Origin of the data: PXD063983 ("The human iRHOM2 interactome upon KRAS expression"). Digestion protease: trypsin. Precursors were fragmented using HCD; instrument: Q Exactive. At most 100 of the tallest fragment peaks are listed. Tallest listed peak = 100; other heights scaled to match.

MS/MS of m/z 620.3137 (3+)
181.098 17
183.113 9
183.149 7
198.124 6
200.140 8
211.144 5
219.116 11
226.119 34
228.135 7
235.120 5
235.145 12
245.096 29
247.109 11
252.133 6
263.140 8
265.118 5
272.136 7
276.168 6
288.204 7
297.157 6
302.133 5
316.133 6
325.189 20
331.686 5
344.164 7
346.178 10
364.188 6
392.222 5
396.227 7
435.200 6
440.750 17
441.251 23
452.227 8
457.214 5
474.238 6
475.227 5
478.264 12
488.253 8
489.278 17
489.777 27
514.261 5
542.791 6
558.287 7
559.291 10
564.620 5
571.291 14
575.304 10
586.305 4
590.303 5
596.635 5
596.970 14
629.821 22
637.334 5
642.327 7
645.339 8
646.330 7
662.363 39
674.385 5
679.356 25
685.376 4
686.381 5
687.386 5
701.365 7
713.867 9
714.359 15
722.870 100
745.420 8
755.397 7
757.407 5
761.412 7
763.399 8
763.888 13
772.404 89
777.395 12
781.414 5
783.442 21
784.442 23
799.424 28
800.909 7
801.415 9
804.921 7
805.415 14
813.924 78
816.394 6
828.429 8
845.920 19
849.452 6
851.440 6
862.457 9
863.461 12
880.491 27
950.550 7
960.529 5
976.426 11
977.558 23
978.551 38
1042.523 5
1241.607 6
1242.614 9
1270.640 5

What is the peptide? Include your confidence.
{"APM(ox)VSVSSERHPLYNR": "99%"}

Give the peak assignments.
y3 452.23; y5 662.36; y5^2+ 331.69; y6 799.42; y7^2+ 478.26; y8^2+ 542.79; y9^2+ 586.31; y10^2+ 629.82; y11^2+ 679.36; y12^2+ 722.87; y13^2+ 772.40; y14^2+ 845.92; y15^3+ 596.64; b3 316.13; y2-17 272.14; y3-17 435.20; y5-17 645.34; y10-17 1241.61; y12-18^2+ 713.87; y12-17^2+ 714.36; y13-18^2+ 763.40; y13-17^2+ 763.89; y14-64^2+ 813.92; b3-64 252.13; internal PM(ox)V 344.16; internal PLYN 488.25; y10-17 isotope 1242.61